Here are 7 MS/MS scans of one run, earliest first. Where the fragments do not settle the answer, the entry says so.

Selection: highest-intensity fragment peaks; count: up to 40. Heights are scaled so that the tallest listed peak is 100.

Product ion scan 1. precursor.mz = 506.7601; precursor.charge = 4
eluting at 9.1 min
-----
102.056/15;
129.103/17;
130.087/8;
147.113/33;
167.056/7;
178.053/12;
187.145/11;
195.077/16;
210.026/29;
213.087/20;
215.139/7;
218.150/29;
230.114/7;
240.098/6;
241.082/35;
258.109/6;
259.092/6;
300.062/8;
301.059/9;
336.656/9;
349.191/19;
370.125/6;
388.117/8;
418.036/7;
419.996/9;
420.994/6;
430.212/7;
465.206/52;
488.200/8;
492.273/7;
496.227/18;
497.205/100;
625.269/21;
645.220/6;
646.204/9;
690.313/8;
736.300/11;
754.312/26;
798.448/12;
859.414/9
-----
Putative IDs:
1. RKPPTANNSQAPSTNSEPK | 60%
Fragment assignments: 102.056 -> imm. E, 129.103 -> y1-H2O, 130.087 -> y1-NH3, 147.113 -> y1, 430.212 -> y8(2+), 859.414 -> y8
Likely also present: QEEEM(+15.99)MAK, 2+, precursor 506.21. Ions: 218.150 -> y2, 258.109 -> b2, 349.191 -> y3, 496.227 -> y4, 625.269 -> y5, 754.312 -> y6

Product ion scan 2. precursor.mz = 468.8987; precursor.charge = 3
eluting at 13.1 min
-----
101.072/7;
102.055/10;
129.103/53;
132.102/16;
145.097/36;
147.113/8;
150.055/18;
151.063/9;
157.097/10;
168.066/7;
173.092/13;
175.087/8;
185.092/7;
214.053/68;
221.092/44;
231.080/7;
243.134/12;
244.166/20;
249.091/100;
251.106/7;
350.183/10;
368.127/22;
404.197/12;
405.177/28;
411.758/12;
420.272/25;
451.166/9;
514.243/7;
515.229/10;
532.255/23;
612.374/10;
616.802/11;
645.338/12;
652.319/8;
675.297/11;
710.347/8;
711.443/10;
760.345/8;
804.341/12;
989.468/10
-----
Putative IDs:
1. TADKENTLQC(+57.02)PK | 99%
Fragment assignments: 101.072 -> imm. Q, 102.055 -> imm. E, 129.103 -> y1-H2O, 145.097 -> a2, 147.113 -> y1, 173.092 -> b2, 244.166 -> y2, 404.197 -> y3, 514.243 -> y4-H2O, 515.229 -> y4-NH3, 532.255 -> y4, 616.802 -> y10(2+), 645.338 -> y5, 652.319 -> y11(2+), 760.345 -> b7, 989.468 -> y8

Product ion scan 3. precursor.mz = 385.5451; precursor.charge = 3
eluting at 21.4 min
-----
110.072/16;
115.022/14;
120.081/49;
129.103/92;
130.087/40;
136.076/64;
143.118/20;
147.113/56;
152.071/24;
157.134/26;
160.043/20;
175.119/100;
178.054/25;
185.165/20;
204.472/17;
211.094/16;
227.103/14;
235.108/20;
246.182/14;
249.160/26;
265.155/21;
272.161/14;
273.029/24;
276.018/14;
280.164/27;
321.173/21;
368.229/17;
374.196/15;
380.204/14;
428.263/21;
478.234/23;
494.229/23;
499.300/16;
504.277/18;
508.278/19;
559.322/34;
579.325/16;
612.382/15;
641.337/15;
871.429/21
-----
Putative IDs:
1. KDFQKDFVK | 90%
Fragment assignments: 120.081 -> imm. F, 129.103 -> y1-H2O, 130.087 -> y1-NH3, 147.113 -> y1, 227.103 -> b2-NH3, 246.182 -> y2, 508.278 -> y4
Likely also present: SALAPGVR, 2+, precursor 385.73. Ions: 175.119 -> y1, 272.161 -> b3, 428.263 -> y4, 499.300 -> y5, 612.382 -> y6

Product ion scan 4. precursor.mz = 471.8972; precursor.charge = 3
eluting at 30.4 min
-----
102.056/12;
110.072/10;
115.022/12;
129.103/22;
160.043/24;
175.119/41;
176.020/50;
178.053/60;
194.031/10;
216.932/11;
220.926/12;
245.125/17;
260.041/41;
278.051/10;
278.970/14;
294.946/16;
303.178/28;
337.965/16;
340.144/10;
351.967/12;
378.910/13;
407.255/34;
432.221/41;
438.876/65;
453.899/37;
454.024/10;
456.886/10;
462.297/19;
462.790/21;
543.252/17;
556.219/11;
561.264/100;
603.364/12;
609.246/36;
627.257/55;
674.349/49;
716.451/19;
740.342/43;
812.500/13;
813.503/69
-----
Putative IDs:
1. AMHESALLEEQR | 99%
Fragment assignments: 102.056 -> imm. E, 110.072 -> imm. H, 175.119 -> y1, 303.178 -> y2, 340.144 -> b3, 432.221 -> y3, 543.252 -> y4-H2O, 556.219 -> b5, 561.264 -> y4, 609.246 -> b6-H2O, 627.257 -> b6, 674.349 -> y5, 740.342 -> b7

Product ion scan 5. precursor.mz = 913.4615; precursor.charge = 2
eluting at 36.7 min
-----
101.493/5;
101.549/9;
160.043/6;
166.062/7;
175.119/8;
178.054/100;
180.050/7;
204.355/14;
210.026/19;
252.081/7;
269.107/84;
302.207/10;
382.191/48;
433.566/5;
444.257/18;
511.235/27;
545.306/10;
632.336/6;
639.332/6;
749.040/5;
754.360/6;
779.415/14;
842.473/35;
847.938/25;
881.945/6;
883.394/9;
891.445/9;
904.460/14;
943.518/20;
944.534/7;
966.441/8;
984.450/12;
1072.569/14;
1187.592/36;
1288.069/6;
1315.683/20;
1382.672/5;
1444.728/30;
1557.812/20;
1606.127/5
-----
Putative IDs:
1. MHIEKDETPLSTPTAR | 99%
Fragment assignments: 175.119 -> y1, 269.107 -> b2, 382.191 -> b3, 444.257 -> y4, 511.235 -> b4, 545.306 -> y5, 632.336 -> y6, 639.332 -> b5, 754.360 -> b6, 779.415 -> y14(2+), 842.473 -> y8, 847.938 -> y15(2+), 883.394 -> b7, 904.460 -> prec-H2O(2+), 943.518 -> y9, 966.441 -> b8-H2O, 984.450 -> b8, 1072.569 -> y10, 1187.592 -> y11, 1315.683 -> y12, 1382.672 -> b12, 1444.728 -> y13, 1557.812 -> y14

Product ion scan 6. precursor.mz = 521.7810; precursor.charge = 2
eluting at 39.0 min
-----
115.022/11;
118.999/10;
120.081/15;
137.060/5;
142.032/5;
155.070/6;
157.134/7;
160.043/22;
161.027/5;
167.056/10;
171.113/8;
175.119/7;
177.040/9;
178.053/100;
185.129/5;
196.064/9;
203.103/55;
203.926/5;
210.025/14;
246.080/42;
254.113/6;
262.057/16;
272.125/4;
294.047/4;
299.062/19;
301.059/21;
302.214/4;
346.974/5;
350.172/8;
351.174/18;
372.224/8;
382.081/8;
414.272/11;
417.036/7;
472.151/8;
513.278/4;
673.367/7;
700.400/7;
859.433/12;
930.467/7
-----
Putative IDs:
1. (+42.01)-ATGANATPLGK | 90%
Fragment assignments: 254.113 -> b3-H2O, 272.125 -> b3, 414.272 -> y4, 700.400 -> y7

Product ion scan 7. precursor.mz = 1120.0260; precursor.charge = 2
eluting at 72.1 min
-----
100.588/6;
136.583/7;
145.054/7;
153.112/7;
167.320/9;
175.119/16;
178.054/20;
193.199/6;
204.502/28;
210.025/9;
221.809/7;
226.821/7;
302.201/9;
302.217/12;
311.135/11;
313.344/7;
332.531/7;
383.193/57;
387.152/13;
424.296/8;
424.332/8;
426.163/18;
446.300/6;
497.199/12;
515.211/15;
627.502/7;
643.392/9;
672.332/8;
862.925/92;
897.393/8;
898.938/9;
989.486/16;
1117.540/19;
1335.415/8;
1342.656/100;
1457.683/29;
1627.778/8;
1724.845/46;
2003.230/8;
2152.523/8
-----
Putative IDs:
1. EAQDAPGLDPQGAADC(+57.02)AQGVLR | 90%
Fragment assignments: 175.119 -> y1, 311.135 -> b3-H2O, 383.193 -> int. PGLD, 426.163 -> b4-H2O, 497.199 -> b5-H2O, 515.211 -> b5, 643.392 -> y6, 862.925 -> y17(2+), 897.393 -> b9, 989.486 -> y9, 1117.540 -> y11, 1342.656 -> y13, 1457.683 -> y14, 1627.778 -> y16, 1724.845 -> y17

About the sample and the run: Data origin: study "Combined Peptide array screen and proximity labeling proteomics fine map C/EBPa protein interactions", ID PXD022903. The specimen is from Homo sapiens. Digest: trypsin. The fragments were produced by HCD.